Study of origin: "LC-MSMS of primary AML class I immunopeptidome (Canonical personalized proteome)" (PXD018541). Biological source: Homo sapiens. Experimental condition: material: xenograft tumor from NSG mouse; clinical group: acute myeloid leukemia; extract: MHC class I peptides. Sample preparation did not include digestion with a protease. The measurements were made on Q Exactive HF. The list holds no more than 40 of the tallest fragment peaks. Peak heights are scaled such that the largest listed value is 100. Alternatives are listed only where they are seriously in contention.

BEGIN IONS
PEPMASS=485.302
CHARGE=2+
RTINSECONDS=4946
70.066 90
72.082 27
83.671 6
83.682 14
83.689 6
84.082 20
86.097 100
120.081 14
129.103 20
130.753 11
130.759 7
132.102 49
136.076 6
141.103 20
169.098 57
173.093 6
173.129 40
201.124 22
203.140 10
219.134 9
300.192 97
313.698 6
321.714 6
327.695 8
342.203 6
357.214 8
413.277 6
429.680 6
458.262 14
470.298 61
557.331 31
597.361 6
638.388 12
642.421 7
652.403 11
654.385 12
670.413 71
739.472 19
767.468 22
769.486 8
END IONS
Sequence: TVKEVLPAL 0.99
Chemical formula: C45H80N10O13
Theoretical neutral mass: 968.5906 Da
Matched intensity: 84%
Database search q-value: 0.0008
Source protein: Prefoldin subunit 2 (PFDN2, Q9UHV9)
Protein's organism: Homo sapiens
Explained peaks: 70.07 = imm(P); 72.08 = imm(V); 84.08 = imm(K-NH3); 86.10 = imm(L/I); 132.10 = y1; 141.10 = int. PA-CO; 169.10 = int. PA; 173.13 = a2; 201.12 = b2; 203.14 = y2; 300.19 = y3; 342.20 = int. EVL; 357.21 = int. VKE; 413.28 = y4; 458.26 = b4; 470.30 = int. KEVL; 557.33 = b5; 642.42 = a6; 652.40 = b6-H2O; 670.41 = b6; 739.47 = a7; 767.47 = b7; 769.49 = y7